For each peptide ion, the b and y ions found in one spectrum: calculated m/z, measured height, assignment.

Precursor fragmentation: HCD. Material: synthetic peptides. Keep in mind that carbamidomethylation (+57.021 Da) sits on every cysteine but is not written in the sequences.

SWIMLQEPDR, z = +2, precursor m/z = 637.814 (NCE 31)
(175.119 36) [y1]
(274.119 100) [b2]
(290.146 1) [y2]
(379.196 1) [y6^2]
(387.199 54) [y3]
(387.203 54) [b3]
(501.258 2) [y8^2]
(516.241 11) [y4]
(518.243 2) [b4]
(594.298 6) [y9^2]
(631.327 11) [b5]
(644.300 22) [y5]
(757.384 42) [y6]
(888.424 65) [y7]
(888.428 65) [b7]
(1001.508 34) [y8]
(1100.508 1) [b9]

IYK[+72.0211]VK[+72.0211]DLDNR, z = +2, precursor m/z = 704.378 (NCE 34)
(175.119 30) [y1]
(277.155 10) [b2]
(289.162 52) [y2]
(404.189 9) [y3]
(477.271 47) [b3]
(517.273 24) [y4]
(566.304 10) [y8^2]
(632.300 29) [y5]
(647.836 4) [y9^2]
(832.416 94) [y6]
(931.484 100) [y7]
(1131.600 66) [y8]
(1294.664 11) [y9]

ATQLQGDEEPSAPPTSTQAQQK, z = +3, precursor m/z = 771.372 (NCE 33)
(147.113 7) [y1]
(173.092 1) [b2]
(202.119 2) [y3^2]
(275.171 4) [y2]
(301.151 13) [b3]
(403.230 4) [y3]
(414.235 9) [b4]
(474.267 6) [y4]
(494.757 20) [y9^2]
(542.293 7) [b5]
(543.283 100) [y10^2]
(602.326 4) [y5]
(670.844 2) [y13^2]
(703.373 3) [y6]
(714.342 4) [b7]
(790.405 10) [y7]
(843.384 6) [b8]
(891.453 11) [y8]
(972.427 8) [b9]
(988.506 33) [y9]
(1085.559 44) [y10]
(1156.596 4) [y11]
(1227.549 2) [b12]
(1243.628 2) [y12]
(1340.680 3) [y13]

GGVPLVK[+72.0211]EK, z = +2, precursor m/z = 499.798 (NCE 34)
(115.050 2) [b2]
(147.113 15) [y1]
(214.119 9) [b3]
(276.155 9) [y2]
(344.716 1) [y5^2]
(393.242 100) [y6^2]
(476.271 45) [y3]
(575.340 86) [y4]
(688.424 52) [y5]
(785.477 92) [y6]

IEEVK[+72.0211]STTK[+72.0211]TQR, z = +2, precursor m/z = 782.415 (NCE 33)
(175.119 11) [y1]
(243.134 44) [b2]
(303.178 6) [y2]
(372.177 36) [b3]
(404.225 14) [y3]
(471.245 5) [b4]
(547.296 4) [y8^2]
(596.830 1) [y9^2]
(604.341 9) [y4]
(671.361 2) [b5]
(705.389 15) [y5]
(806.437 27) [y6]
(893.469 100) [y7]
(1093.585 66) [y8]
(1192.653 22) [y9]
(1321.696 19) [y10]
(1450.738 2) [y11]

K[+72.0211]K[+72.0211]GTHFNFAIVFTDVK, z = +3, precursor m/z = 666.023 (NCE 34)
(147.113 38) [y1]
(201.123 4) [b2^2]
(246.181 63) [y2]
(348.687 26) [b5^2]
(361.208 14) [y3]
(401.239 16) [b2]
(422.222 12) [b6^2]
(458.261 5) [b3]
(462.256 27) [y4]
(479.243 100) [b7^2]
(552.777 45) [b8^2]
(559.309 6) [b4]
(588.296 46) [b9^2]
(609.324 53) [y5]
(644.838 6) [b10^2]
(696.367 46) [b5]
(708.393 57) [y6]
(798.414 5) [y14^2]
(821.477 40) [y7]
(843.436 11) [b6]
(892.514 27) [y8]
(957.479 22) [b7]
(1039.582 16) [y9]
(1104.547 9) [b8]
(1153.625 16) [y10]
(1175.584 32) [b9]
(1288.668 17) [b10]
(1300.694 9) [y11]
(1387.737 5) [b11]

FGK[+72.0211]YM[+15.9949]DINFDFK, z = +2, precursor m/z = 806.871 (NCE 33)
(147.113 32) [y1]
(205.097 8) [b2]
(294.181 55) [y2]
(392.205 6) [y6^2]
(405.213 100) [b3]
(409.208 25) [y3]
(556.277 24) [y4]
(568.277 4) [b4]
(670.320 36) [y5]
(704.826 4) [y10^2]
(715.312 2) [b5]
(783.404 21) [y6]
(830.339 6) [b6]
(898.430 34) [y7]
(1045.466 28) [y8]
(1208.529 33) [y9]
(1465.667 4) [y11]